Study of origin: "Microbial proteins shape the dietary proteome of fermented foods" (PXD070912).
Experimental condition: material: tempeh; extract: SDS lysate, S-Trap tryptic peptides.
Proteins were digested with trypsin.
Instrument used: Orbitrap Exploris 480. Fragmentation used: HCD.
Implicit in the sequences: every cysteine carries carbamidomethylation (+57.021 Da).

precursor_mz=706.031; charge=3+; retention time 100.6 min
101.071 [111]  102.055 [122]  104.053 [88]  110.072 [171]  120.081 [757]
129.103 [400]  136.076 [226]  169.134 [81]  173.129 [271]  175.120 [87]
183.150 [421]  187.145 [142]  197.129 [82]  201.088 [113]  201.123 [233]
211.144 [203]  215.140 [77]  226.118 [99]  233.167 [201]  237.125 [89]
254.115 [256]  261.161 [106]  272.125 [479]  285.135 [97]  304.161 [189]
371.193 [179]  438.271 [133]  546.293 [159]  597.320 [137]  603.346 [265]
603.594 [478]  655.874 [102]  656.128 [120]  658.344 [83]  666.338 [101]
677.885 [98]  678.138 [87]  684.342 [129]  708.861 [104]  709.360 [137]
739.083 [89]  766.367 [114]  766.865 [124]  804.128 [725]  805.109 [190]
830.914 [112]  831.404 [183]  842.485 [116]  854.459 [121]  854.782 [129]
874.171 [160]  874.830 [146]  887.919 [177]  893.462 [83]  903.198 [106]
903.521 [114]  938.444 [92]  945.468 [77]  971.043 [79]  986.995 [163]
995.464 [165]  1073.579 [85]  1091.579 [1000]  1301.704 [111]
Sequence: (ac)-ASAVDASGNPIPTSAVLMASSK - high
Mods: acetylation on the N-terminus
Molecular formula: C89H150N24O33S
Explained intensity: 23%
Bond coverage: 5 of 21
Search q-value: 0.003
Explained peaks: 104.05: imm(M); 129.10: y1-H2O; 201.09: b2; 254.12: b3-H2O; 272.13: b3; 371.19: b4; 546.29: y11²⁺; 1091.58: y11; 1301.70: y13